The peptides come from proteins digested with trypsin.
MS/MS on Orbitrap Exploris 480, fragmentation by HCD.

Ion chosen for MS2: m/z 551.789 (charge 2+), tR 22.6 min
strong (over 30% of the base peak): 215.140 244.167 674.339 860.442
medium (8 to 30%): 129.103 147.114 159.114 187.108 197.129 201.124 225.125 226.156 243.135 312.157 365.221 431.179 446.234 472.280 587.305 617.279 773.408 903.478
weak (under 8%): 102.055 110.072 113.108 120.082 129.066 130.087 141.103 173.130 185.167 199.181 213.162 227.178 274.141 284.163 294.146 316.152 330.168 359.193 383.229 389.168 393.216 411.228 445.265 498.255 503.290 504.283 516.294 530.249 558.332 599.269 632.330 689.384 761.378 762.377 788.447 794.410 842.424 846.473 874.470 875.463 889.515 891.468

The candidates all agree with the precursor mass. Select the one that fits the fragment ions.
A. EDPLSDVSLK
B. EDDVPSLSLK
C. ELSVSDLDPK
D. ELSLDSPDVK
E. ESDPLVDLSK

Selected: C, ELSVSDLDPK.

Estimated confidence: near certain
Annotation:
  244.17 y2+
  674.34 y6+
  215.14 a2+
  860.44 y8+
  159.11 int SV-CO
  312.16 b3-H2O+
  773.41 y7+
  129.10 y1-H2O+
  243.14 b2+
  225.13 b2-H2O+
  587.31 y5+
  472.28 y4+
  431.18 int SDLD
  226.16 y2-H2O+
  187.11 int SV
  147.11 y1+
  201.12 int LS
  173.13 int LS-CO
  359.19 y3+
  102.06 a1+
  330.17 b3+
  411.23 b4-H2O+
  316.15 int SDL
  130.09 y1-NH3+
  274.14 int SVS
  389.17 int SVSD
  498.26 b5-H2O+
  842.42 y8-H2O+